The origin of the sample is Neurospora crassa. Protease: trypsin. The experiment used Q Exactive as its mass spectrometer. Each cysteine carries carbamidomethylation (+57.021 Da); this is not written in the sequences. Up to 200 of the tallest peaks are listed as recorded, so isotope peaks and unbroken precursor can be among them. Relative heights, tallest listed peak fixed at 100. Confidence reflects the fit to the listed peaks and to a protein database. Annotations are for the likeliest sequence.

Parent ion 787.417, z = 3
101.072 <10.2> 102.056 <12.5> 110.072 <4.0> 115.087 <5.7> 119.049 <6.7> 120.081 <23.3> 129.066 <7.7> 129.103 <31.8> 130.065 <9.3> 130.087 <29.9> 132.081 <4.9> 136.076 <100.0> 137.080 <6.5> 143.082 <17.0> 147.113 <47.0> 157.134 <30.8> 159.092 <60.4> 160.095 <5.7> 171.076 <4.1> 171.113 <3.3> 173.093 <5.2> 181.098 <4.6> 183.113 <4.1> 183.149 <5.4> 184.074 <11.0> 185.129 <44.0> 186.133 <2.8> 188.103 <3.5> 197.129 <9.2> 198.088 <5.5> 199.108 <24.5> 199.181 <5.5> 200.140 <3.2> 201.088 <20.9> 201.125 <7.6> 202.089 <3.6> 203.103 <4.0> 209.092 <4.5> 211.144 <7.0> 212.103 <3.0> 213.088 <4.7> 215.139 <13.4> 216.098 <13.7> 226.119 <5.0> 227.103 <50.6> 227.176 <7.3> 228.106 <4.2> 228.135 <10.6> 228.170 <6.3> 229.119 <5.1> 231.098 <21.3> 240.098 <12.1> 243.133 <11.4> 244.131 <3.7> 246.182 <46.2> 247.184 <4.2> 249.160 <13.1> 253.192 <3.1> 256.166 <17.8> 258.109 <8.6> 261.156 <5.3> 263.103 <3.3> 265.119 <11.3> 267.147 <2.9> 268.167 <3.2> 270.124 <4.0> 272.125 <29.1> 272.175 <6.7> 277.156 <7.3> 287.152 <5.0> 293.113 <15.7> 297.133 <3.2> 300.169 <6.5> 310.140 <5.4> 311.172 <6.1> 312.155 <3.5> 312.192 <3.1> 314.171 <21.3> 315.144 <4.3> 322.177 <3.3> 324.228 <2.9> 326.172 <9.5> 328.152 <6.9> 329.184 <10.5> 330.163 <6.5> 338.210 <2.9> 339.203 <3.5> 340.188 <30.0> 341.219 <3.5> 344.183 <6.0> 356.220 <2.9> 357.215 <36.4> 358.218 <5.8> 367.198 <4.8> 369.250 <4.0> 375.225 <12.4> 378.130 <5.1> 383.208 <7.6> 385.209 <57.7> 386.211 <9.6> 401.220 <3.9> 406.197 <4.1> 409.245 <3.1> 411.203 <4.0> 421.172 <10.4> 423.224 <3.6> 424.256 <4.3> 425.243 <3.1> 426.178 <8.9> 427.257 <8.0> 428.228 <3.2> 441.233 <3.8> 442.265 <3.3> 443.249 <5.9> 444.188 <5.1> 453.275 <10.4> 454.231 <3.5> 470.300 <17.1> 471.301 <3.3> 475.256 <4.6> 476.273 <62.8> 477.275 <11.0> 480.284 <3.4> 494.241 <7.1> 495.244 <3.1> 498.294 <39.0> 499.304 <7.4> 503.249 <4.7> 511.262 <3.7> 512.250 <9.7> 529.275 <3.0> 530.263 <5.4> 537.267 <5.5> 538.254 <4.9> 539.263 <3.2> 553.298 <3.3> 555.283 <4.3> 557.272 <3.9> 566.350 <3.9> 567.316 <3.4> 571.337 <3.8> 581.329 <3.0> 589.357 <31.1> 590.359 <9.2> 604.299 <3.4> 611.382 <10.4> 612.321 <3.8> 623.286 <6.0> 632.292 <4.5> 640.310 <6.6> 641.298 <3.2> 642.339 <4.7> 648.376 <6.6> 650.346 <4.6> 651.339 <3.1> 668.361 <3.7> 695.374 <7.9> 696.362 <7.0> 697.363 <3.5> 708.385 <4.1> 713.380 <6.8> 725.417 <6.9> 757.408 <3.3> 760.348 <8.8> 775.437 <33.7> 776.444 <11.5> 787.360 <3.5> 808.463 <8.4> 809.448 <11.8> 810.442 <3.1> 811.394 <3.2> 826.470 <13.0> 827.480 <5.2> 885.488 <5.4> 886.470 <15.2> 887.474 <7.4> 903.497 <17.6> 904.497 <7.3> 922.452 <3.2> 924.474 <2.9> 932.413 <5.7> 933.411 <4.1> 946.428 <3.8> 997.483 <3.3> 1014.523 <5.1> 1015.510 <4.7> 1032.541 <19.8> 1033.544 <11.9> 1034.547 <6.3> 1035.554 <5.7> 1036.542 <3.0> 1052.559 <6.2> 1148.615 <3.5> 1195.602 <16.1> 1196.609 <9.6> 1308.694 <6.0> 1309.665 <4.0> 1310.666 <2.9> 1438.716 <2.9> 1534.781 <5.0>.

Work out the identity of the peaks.
y1: 147.113
y2: 246.182
y3: 375.225
y4: 476.273
y5: 589.357
y6: 775.437
y7: 903.497
y8: 1032.541
y9: 1195.602
y10: 1308.694
y12: 1534.781
b2: 185.129
b3: 256.166
b4: 385.209
b5: 498.294
b6: 611.382
b7: 725.417
b8: 826.470
b10: 1052.559
y1-H2O: 129.103
y1-NH3: 130.087
y3-H2O: 357.215
y7-H2O: 885.488
y7-NH3: 886.470
y7-H2O 2+: 443.249
y8-H2O: 1014.523
y8-NH3: 1015.510
b4-H2O: 367.198
b5-H2O: 480.284
b8-H2O: 808.463
b8-NH3: 809.448
b11-NH3: 1148.615
a2: 157.134
a3: 228.170
a5: 470.300
int(AA-CO): 115.087
int(AA): 143.082
int(TP-CO): 171.113
int(AE-CO): 173.093
int(TP-H2O): 181.098
int(NT-CO): 188.103
int(LT-H2O): 197.129
int(NT-H2O): 198.088
int(TP): 199.108
int(IL-CO): 199.181
int(LN-CO): 200.140
int(AE): 201.088
int(EV-CO): 201.125
int(TE-CO): 203.103
int(PE-H2O): 209.092
int(TE-H2O): 213.088
int(LT): 215.139
int(NT): 216.098
int(PE): 227.103
int(IL): 227.176
int(LN): 228.135
int(EV): 229.119
int(TE): 231.098
int(EQ-H2O): 240.098
int(EI): 243.133
int(LY-CO): 249.160
int(EQ): 258.109
int(YE-CO): 265.119
int(AAE): 272.125
int(WL-CO): 272.175
int(LY): 277.156
int(QW-CO): 287.152
int(YE): 293.113
int(WL): 300.169
int(TPE-H2O): 310.140
int(LNT-H2O): 311.172
int(AEI): 314.171
int(QW): 315.144
int(PEL-H2O): 322.177
int(LTE-H2O): 326.172
int(TPE): 328.152
int(LNT): 329.184
int(EIL-H2O): 338.210
int(PEL): 340.188
int(ILN): 341.219
int(LTE): 344.183
int(EIL): 356.220
int(WLT-H2O): 383.208
int(WLT): 401.220
int(ELY): 406.197
int(YEQ): 421.172
int(EQW-H2O): 426.178
int(AEIL): 427.257
int(QWL): 428.228
int(TPEL): 441.233
int(ILNT): 442.265
int(EQW): 444.188
int(PELY): 503.249
int(QWLT): 529.275
int(WLTE): 530.263
int(EQWL): 557.272
int(PELYE): 632.292
int(PELYEQ): 760.348
immonium Q: 101.072
immonium E: 102.056
immonium Y: 136.076
immonium W: 159.092
immonium Y isotope: 137.080
immonium W isotope: 160.095
b2 isotope: 186.133
int(AE) isotope: 202.089
int(PE) isotope: 228.106
y2 isotope: 247.184
y3-H2O isotope: 358.218
b4 isotope: 386.211
a5 isotope: 471.301
y4 isotope: 477.275
y5 isotope: 590.359
y6 isotope: 776.444
b8 isotope: 827.480
y7-NH3 isotope: 887.474
y7 isotope: 904.497
y8 isotope: 1033.544
y8 2nd isotope: 1034.547
y8 3rd isotope: 1035.554
y9 isotope: 1196.609

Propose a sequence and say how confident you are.
IAAEILNTPELYEQWLTEVK 99%